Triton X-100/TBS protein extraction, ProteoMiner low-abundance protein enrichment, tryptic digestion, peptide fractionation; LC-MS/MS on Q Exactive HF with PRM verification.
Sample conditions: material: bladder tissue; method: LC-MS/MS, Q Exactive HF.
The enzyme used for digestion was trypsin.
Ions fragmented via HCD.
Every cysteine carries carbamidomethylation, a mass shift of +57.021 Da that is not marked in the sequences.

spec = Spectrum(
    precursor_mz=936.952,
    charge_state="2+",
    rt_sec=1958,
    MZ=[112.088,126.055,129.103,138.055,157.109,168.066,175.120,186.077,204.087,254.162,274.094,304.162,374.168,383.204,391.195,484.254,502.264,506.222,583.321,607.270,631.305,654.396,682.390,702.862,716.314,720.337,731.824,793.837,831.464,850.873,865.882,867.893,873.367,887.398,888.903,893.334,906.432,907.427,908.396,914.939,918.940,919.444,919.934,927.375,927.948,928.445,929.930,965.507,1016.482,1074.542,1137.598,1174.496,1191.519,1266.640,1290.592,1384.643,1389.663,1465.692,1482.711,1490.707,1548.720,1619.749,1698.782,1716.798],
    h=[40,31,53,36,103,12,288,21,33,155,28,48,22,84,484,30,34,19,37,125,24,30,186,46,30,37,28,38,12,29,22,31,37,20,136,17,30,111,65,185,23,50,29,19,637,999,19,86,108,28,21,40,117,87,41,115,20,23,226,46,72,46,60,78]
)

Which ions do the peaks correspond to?
175.120  y1 +R
304.162  y2 +E
391.195  y3 +S
506.222  y4 +D
607.270  y5 +T
908.396  y8 +ATE
1191.519  y11 +PGE
1290.592  y12 +V
1389.663  y13 +V
1490.707  y14 +T
1619.749  y15 +E
1716.798  y16 +P
254.162  b2 +RP
383.204  b3 +E
484.254  b4 +T
583.321  b5 +V
682.390  b6 +V
965.507  b9 +PGE
1137.598  b11 +AT
1266.640  b12 +E
1482.711  b14 +TD
1698.782  b16 +SE
157.109  y1-H2O
374.168  y3-NH3
1174.496  y11-NH3
1465.692  b14-NH3
654.396  a6
927.948  precursor-H2O²⁺
928.445  precursor-NH3²⁺
112.088  Imm-R-NH3

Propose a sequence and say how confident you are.
1. RPETVVPGEATETDSER: almost certain

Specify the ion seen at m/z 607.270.
m/z 607.270 is y5: the last 5 residues (TDSER), charge 1+.